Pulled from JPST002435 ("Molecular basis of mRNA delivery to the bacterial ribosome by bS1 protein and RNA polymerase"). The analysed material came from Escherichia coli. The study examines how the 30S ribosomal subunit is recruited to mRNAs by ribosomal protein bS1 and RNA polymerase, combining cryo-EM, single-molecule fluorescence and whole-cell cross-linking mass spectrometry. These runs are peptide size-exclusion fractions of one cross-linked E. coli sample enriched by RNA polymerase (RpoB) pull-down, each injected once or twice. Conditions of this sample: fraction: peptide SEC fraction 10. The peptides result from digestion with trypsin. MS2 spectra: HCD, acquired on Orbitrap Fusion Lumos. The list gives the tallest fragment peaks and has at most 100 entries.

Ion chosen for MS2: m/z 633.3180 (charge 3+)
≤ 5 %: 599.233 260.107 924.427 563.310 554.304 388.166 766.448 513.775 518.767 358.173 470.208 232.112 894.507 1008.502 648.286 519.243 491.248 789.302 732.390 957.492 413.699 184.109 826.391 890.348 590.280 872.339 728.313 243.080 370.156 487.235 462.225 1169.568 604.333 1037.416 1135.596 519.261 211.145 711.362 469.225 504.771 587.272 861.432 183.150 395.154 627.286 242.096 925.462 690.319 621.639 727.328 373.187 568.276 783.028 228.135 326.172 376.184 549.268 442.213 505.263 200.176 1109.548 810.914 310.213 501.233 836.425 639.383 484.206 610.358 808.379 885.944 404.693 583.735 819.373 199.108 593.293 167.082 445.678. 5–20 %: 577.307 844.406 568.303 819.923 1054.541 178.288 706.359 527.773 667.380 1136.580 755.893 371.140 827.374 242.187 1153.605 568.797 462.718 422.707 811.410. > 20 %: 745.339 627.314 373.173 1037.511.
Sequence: QMQVGGKDPLVPEE[Methyl]NDK
Match probability: 0.85
Alternatives: something unlisted 0.15
Modified residues: methylation on E14
Formula: C80H132N22O29S
Calculated mass: 1896.9251 Da
Mass error: +3.7 ppm
Measured neutral mass: 1896.932 Da
Order taken from the database: Q1-M2, G5-K7, N15-K17
Peaks accounted for:
376.184,y3 +NDK
519.243,y4 +E[Methyl]
648.286,y5 +E
745.339,y6 +P
373.173,y6++
957.492,y8 +LV
1169.568,y10 +DP
706.359,y13++ +GGK
755.893,y14++ +V
819.923,y15++ +Q
260.107,b2 +QM
388.166,b3 +Q
487.235,b4 +V
844.406,b8
422.707,b8++
1054.541,b10 +PL
527.773,b10++
1153.605,b11 +V
577.307,b11++
358.173,y3-H2O
501.233,y4-H2O
727.328,y6-H2O
728.313,y6-NH3
810.914,y15-H2O++
811.410,y15-NH3++
242.096,b2-H2O
243.080,b2-NH3
370.156,b3-H2O
371.140,b3-NH3
469.225,b4-H2O
470.208,b4-NH3
711.362,b7-H2O
826.391,b8-H2O
827.374,b8-NH3
413.699,b8-H2O++
924.427,b9-NH3
462.225,b9-H2O++
462.718,b9-NH3++
1037.511,b10-NH3
518.767,b10-H2O++
519.261,b10-NH3++
1135.596,b11-H2O
1136.580,b11-NH3
568.303,b11-H2O++
568.797,b11-NH3++
232.112,a2
627.314,parent-H2O+++
183.150,internal PL-CO
211.145,internal PL
228.135,internal QV
310.213,internal PLV
326.172,internal DPL
484.206,internal PEE[Methyl]N
599.233,internal PEE[Methyl]ND